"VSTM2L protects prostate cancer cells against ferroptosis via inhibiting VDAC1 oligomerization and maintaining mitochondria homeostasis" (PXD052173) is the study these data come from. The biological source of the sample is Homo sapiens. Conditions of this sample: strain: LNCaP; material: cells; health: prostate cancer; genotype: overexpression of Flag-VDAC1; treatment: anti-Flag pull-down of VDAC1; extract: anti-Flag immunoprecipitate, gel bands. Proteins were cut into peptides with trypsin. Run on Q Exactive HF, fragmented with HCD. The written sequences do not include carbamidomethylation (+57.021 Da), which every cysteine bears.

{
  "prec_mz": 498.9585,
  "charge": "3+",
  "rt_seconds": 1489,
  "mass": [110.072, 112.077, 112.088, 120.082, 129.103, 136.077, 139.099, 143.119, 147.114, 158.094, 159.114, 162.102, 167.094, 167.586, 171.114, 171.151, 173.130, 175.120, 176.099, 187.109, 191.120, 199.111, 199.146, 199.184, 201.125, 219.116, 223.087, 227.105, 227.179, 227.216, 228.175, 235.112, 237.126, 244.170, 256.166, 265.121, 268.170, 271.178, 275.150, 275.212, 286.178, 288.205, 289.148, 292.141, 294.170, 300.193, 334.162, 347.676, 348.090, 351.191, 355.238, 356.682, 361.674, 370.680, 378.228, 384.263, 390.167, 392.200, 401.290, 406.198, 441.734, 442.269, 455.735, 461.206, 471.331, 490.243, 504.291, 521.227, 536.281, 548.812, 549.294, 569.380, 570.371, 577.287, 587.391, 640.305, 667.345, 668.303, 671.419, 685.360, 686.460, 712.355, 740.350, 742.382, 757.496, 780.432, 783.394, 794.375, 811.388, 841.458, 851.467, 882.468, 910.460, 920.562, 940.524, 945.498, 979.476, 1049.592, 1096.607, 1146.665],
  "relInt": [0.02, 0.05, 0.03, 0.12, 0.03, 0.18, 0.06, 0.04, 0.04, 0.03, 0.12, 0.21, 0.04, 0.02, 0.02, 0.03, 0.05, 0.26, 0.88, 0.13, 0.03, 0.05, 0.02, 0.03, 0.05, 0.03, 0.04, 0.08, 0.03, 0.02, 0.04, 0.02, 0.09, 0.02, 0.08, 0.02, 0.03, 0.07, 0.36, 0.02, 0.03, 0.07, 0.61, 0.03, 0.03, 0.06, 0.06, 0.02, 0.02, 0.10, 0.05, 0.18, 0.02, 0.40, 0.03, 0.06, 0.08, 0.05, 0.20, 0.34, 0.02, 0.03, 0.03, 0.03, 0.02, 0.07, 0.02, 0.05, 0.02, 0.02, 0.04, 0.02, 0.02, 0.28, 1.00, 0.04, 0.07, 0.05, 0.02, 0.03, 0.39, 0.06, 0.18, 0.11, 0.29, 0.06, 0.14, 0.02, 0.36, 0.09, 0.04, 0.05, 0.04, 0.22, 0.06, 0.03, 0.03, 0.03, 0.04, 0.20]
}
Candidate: ISVVK[Formyl]VVGSNISHK
P(correct): 0.40
Fragment annotation:
110.072: imm. H
129.103: y1-H2O+
147.114: y1+
173.130: a2+
201.125: b2+
300.193: b3+
548.812: y10++
685.360: y6+
742.382: y7+
841.458: y8+
940.524: y9+
1096.607: y10+